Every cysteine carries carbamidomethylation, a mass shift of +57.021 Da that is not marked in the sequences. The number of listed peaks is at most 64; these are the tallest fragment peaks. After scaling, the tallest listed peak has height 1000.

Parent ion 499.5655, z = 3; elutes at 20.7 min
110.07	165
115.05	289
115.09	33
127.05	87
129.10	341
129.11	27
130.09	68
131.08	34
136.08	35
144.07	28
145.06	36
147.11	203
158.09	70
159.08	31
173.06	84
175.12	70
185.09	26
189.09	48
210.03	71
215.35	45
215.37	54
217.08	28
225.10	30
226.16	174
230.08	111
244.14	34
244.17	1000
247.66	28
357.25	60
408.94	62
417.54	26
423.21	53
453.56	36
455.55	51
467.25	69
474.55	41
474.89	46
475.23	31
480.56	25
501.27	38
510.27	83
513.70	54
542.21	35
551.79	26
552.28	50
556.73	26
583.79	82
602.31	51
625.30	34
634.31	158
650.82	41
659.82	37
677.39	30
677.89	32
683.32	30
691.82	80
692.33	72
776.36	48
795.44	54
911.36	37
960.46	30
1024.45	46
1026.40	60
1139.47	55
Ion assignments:
y2 244.17
y1-H2O 129.10
b2 115.05
y1 147.11
y2-H2O 226.16
imm H 110.07
y11++ 634.31
b3 230.08
int GD 173.06
y9++ 510.27
y10++ 583.79
y12++ 691.82
y1-NH3 130.09
y3 357.25
y7 795.44
y11+++ 423.21
y11-CH4SO++ 602.31
int DT-CO 189.09
y9-H2O++ 501.27
y12-CH4SO++ 659.82
int GD-CO 145.06
y11-H2O++ 625.30
int SH 225.10
y4++ 247.66
int DT 217.08
y10-CH4SO++ 551.79
y13+++ 480.56
Ranking:
- GGDTM(ox)SHTEAHIPK (0.99)
Formula: C61H97N19O23S
Theoretical neutral mass: 1495.6725 Da
Intensity explained: 67%
Organism: Ectocarpus siliculosus
Neutral mass: 1495.675 Da

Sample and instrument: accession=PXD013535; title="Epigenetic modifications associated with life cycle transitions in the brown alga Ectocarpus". The specimen is from Ectocarpus siliculosus. Recorded for this sample: strain: Ec32; material: histones from isolated nuclei; extract: acid-extracted histones, SDS-PAGE gel band, protease digest. Digested with trypsin. MS/MS on Q Exactive HF-X, fragmentation by HCD.